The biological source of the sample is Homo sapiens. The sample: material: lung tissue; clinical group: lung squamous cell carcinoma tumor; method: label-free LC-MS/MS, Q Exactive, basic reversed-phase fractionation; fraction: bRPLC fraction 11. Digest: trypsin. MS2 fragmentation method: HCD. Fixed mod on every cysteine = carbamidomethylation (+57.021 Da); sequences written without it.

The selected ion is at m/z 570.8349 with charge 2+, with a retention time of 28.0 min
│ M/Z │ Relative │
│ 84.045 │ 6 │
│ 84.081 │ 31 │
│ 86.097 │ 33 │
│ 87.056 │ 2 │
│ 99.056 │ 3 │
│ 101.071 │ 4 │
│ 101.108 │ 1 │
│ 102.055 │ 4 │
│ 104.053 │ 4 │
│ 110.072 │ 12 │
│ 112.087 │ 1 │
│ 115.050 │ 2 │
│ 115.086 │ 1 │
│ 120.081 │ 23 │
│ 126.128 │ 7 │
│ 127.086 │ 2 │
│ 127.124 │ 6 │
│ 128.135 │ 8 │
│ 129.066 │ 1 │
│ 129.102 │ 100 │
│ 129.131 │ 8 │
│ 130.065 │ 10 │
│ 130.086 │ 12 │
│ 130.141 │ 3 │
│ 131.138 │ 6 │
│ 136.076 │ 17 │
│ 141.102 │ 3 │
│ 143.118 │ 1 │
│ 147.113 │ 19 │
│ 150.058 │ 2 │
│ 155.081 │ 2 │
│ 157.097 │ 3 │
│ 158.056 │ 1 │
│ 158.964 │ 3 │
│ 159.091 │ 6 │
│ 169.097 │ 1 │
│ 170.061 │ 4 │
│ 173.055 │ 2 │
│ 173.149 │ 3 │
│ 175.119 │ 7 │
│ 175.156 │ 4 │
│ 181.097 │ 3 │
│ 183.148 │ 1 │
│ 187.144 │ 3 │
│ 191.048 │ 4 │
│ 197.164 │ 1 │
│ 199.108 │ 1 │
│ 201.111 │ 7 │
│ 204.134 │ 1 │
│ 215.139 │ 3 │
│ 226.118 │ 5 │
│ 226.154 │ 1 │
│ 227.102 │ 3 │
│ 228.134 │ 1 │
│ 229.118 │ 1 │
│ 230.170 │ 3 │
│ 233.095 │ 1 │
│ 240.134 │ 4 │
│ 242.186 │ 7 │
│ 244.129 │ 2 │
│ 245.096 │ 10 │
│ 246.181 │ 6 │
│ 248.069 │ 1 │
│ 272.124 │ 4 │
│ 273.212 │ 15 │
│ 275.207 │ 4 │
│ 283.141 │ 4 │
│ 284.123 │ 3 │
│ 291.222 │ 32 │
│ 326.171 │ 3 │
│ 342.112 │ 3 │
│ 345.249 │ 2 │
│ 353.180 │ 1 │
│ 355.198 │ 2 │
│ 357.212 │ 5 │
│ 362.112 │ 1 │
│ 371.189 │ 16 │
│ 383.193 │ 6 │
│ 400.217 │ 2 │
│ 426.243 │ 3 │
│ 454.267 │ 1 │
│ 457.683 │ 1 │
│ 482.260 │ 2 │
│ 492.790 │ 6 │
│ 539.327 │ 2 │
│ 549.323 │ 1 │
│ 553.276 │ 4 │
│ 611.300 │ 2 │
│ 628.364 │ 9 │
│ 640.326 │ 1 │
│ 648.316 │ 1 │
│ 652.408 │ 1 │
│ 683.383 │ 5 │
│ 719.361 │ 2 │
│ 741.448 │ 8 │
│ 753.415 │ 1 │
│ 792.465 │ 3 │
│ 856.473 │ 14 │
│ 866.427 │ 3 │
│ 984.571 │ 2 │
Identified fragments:
- y1, 147.113
- y2, 246.181
- y3, 345.249
- y6, 628.364
- y7, 741.448
- y8, 856.473
- y9, 984.571
- y9++, 492.790
- b1, 157.097
- b3, 400.217
- y1-NH3, 130.086
- b3-NH3, 383.193
- a1, 129.102
- int GPE, 284.123
- int PEV, 326.171
- int KDI, 357.212
- imm(E-H2O), 84.045
- imm(K-NH3), 84.081
- imm(L/I), 86.097
- imm(K), 101.108
- imm(E), 102.055
Best candidate: (carb)-LKDIGPEVVK
Confidence: high, 99%
Precursor error: +0.2 ppm
Matched intensity: 45%
Taxon: Homo sapiens
Measured neutral mass: 1139.655 Da
Order not shown by the fragments: G5-E7